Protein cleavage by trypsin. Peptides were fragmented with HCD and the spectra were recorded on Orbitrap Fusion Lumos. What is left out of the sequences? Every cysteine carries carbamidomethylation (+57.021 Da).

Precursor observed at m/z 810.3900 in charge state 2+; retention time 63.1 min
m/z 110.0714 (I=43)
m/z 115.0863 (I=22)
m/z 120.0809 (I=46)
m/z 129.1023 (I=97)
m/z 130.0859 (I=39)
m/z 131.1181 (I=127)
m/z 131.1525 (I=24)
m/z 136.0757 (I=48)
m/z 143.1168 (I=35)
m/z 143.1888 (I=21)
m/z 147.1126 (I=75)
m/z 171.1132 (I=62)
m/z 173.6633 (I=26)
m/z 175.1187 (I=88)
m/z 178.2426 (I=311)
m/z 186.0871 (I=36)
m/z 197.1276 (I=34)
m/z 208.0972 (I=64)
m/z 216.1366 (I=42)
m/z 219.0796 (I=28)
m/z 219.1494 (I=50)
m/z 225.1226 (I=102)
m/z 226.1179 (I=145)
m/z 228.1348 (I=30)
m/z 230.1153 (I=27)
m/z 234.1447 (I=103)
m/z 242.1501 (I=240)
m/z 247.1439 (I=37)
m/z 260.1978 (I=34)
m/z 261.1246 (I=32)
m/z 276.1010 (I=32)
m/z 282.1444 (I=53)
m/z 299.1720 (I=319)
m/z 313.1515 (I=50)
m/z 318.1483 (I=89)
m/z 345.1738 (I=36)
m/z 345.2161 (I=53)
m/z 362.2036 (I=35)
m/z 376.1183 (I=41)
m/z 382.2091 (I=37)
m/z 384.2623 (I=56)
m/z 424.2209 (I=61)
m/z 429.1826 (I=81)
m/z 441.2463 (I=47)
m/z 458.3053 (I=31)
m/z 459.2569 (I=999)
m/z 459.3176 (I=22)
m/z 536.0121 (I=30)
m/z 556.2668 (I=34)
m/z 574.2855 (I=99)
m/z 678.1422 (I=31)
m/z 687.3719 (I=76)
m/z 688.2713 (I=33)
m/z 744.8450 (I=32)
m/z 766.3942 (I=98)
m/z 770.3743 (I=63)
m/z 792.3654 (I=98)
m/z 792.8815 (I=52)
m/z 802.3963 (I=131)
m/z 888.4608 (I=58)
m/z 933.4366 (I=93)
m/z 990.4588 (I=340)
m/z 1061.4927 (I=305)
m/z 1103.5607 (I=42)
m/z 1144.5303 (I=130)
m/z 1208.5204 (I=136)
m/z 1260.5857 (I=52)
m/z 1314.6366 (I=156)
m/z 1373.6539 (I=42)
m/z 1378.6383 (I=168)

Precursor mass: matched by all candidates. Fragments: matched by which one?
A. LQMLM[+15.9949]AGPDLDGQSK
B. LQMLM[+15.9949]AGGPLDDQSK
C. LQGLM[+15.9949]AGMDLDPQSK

Answer: C (LQGLM[+15.9949]AGMDLDPQSK).

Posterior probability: 99%
Ion assignments:
459.2569	y4
990.4588	y9
299.1720	b3
1061.4927	y10
242.1501	b2
1378.6383	y13
1314.6366	y13-CH4SO
226.1179	int(PQ)
1208.5204	y11
802.3963	y7
1144.5303	y11-CH4SO
234.1447	y2
225.1226	b2-NH3
574.2855	y5
129.1023	y1-H2O
933.4366	y8
318.1483	int(GLM[+15.9949])
687.3719	y6
147.1126	y1
171.1132	int(GL)
282.1444	b3-NH3
313.1515	int(PQS)
441.2463	y4-H2O
216.1366	y2-H2O
130.0859	y1-NH3
186.0871	int(QG)
345.1738	y3-NH3
362.2036	y3
143.1168	int(GL-CO)
744.8450	y14-H2O²⁺
276.1010	int(M[+15.9949]AG)
219.0796	int(M[+15.9949]A)